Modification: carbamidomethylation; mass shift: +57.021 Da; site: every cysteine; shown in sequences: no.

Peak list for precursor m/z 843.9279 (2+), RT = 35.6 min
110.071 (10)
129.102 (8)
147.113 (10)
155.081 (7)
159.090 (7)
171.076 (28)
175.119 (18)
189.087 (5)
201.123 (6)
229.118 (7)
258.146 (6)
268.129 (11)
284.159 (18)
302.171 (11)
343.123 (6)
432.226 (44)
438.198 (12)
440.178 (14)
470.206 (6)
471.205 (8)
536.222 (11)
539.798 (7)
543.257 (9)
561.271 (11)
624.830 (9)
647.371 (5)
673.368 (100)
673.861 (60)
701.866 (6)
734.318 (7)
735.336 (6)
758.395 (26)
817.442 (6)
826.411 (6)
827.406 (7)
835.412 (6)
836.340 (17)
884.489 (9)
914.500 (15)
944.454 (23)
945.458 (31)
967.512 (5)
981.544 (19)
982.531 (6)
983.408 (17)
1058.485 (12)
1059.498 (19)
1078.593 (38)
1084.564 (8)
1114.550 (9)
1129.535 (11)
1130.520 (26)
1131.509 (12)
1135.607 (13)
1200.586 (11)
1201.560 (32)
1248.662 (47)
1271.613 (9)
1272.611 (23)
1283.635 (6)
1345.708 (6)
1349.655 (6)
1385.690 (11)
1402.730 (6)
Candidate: TSILAAAN(deam)PISGHYDR
Probability: 0.90
PTMs: deamidation on N8; Calculated monoisotopic mass: 1685.8373 Da; Precursor error: +2.3 ppm; Explained intensity: 25%; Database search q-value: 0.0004; From protein: DNA replication licensing factor MCM6 (MCM6, Q2KIZ8); Residues: 497-512; Measured neutral mass: 1685.841 Da; Residues the ladder does not order: T1-S2, P9-I10, S11-D15
Ion assignments: 110.071 imm(H), 171.076 b2-H2O, 175.119 y1, 189.087 b2, 258.146 internal ISG, 284.159 b3-H2O, 302.171 b3, 734.318 y6, 835.412 p-NH3^2+, 944.454 y8, 1059.498 y9, 1130.520 y10, 1201.560 y11, 1272.611 y12, 1385.690 y13

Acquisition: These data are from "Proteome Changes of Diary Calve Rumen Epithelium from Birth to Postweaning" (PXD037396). The biological source of the sample is Bos taurus. Recorded for this sample: strain: Holstein; material: rumen epithelium. For digestion, trypsin was used. Instrument: Q Exactive HF; fragmentation: HCD.